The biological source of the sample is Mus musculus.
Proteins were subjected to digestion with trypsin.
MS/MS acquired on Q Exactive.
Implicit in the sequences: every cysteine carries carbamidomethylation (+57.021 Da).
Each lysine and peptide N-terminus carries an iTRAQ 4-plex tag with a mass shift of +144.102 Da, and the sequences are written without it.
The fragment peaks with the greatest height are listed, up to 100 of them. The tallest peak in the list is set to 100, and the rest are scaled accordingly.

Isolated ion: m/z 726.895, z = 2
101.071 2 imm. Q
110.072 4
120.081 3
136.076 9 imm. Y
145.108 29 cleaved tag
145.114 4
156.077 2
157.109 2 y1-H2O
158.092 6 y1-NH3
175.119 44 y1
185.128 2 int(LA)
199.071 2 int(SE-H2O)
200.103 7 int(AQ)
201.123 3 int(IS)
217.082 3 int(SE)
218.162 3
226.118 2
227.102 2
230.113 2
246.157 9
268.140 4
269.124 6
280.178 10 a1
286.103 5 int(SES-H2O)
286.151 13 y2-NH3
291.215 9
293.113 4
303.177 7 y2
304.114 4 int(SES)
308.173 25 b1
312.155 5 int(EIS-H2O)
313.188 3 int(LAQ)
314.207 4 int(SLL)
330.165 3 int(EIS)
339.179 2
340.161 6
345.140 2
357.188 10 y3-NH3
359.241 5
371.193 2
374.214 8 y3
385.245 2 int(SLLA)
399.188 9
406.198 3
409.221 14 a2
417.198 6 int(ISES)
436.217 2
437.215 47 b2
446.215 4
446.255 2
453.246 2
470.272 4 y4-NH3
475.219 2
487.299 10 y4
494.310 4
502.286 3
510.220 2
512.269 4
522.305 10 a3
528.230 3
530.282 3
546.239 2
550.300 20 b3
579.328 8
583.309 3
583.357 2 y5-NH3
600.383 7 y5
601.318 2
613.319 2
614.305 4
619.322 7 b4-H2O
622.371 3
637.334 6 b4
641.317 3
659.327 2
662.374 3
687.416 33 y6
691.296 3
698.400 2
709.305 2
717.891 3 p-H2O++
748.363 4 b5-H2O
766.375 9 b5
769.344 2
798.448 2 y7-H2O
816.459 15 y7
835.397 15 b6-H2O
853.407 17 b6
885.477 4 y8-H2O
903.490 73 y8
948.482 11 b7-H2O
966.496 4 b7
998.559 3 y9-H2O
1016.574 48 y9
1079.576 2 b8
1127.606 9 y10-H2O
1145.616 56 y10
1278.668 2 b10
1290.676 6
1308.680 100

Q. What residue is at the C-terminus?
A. Arginine (R)

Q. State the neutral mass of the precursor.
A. That works out to 1451.775 Da: (m/z − 1.00728) × 2.

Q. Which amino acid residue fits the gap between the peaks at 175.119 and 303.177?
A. Delta = 128.058; match: glutamine (Q) (residue mass 128.059).

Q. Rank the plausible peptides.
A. YEISESLLAQR
Confidence: 0.99

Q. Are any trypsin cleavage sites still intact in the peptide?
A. There are none.

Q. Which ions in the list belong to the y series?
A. y1, y2, y3, y4, y5, y6, y7, y8, y9 and y10.

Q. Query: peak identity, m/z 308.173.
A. The peak at m/z 308.173 belongs to b1, i.e. the first residue (Y), charge 1+.

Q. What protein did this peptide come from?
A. Synaptotagmin-like protein 4 (Sytl4, Q9R0Q1), residues 432 to 442.